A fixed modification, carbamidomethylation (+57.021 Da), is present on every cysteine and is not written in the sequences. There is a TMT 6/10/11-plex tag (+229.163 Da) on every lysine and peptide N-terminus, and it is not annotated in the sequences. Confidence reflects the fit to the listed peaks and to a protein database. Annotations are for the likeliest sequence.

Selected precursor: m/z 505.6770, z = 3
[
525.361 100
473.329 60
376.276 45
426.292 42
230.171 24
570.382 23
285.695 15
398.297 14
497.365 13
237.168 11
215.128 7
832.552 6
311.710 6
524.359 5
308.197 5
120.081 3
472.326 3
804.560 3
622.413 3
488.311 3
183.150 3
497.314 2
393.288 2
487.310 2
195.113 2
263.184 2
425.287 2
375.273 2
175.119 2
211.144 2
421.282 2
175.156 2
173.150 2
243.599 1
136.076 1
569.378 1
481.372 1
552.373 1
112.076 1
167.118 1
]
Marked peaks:
- b3, 525.361
- y2, 473.329
- y1, 376.276
- b2, 426.292
- tag ion, 230.171
- y3, 570.382
- y3++, 285.695
- a2, 398.297
- a3, 497.365
- y2++, 237.168
- b6, 832.552
- int(PPL), 308.197
- a6, 804.560
- b4, 622.413
- int(PL-CO), 183.150
- int(PP), 195.113
- int(PL), 211.144
- int(PPLI), 421.282
- y3-H2O, 552.373
- int(PP-CO), 167.118
Possible peptides:
1. PVVPPLIPPK (99%)
Modified residues: only the fixed ones | Calculated monoisotopic mass: 1514.0002 Da | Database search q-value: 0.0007 | Source protein: Troponin T, slow skeletal muscle (Tnnt1, O88346) | Protein positions: 45-54 | Protein's organism: Mus musculus | Observed mass: 1514.009 Da | Residues whose order the peaks leave open: P1-V2, P5-L6

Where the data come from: The origin of the sample is Mus musculus. Proteomics of mouse muscle with chronic mTORC1 stimulation through muscle-specific Tsc1 deletion, with or without PKB/Akt stimulation, compared with controls. The study tests how mTORC1 drives ubiquitin-proteasome system stimulation and muscle atrophy. Experimental condition: material: skeletal muscle. Proteins were subjected to digestion with trypsin. Mass spectrometer used: Q Exactive HF.